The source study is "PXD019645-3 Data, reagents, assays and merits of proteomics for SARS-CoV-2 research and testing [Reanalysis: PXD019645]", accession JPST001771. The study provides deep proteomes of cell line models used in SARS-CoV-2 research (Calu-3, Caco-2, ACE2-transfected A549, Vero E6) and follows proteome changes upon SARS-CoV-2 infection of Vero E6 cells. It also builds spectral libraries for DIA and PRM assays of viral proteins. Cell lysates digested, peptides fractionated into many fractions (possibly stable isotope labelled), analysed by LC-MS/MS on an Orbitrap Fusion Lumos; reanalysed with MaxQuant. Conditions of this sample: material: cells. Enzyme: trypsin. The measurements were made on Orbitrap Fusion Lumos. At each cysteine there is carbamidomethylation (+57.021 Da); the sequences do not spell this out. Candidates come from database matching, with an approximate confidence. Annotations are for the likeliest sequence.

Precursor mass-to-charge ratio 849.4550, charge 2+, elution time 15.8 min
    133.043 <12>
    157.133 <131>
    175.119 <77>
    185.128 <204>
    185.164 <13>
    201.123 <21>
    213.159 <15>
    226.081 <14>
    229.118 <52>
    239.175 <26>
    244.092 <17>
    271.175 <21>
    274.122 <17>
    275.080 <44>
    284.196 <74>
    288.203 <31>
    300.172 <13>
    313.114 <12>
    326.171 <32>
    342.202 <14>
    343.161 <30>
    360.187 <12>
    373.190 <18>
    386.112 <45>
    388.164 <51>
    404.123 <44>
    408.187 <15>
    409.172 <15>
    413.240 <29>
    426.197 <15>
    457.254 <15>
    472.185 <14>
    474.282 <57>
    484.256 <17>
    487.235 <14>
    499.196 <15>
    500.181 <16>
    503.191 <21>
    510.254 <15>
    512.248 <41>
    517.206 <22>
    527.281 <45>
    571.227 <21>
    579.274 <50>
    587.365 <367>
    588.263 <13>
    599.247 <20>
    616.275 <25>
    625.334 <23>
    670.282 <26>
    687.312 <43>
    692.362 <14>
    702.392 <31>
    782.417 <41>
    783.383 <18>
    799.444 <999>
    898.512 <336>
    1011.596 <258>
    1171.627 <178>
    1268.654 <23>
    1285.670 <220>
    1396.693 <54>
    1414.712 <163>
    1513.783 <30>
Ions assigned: 175.12 is y1; 288.20 is y2; 474.28 is y3; 587.37 is y4; 702.39 is y5; 799.44 is y6; 898.51 is y7; 1011.60 is y8; 1171.63 is y9; 1285.67 is y10; 1414.71 is y11; 1513.78 is y12; 185.13 is b2; 284.20 is b3; 413.24 is b4; 527.28 is b5; 687.31 is b6; 271.18 is y2-17; 457.25 is y3-17; 782.42 is y6-17; 1268.65 is y10-17; 1396.69 is y11-18; 510.25 is b5-17; 670.28 is b6-17; 157.13 is a2; 185.16 is internal LV-28; 201.12 is internal VE-28; 213.16 is internal LV; 226.08 is internal EN-18; 229.12 is internal VE; 244.09 is internal EN; 274.12 is internal CL; 275.08 is internal NC; 300.17 is internal LW; 326.17 is internal PDL; 342.20 is internal LVE; 343.16 is internal VEN; 373.19 is internal CLV; 386.11 is internal ENC-18; 388.16 is internal NCL; 404.12 is internal ENC; 487.24 is internal NCLV; 503.19 is internal VENC; 512.25 is internal PDLW; 517.21 is internal ENCL; 625.33 is internal PDLWI; 133.04 is imm C(cam)
Peptide: ALVENCLVPDLWIR
Est. probability: 99%
Precursor mass error: -1.0 ppm | Explained intensity: 93% | Backbone bonds with an ion: 12 of 13 | Observed mass: 1696.895 Da | Residues the ladder does not order: A1-L2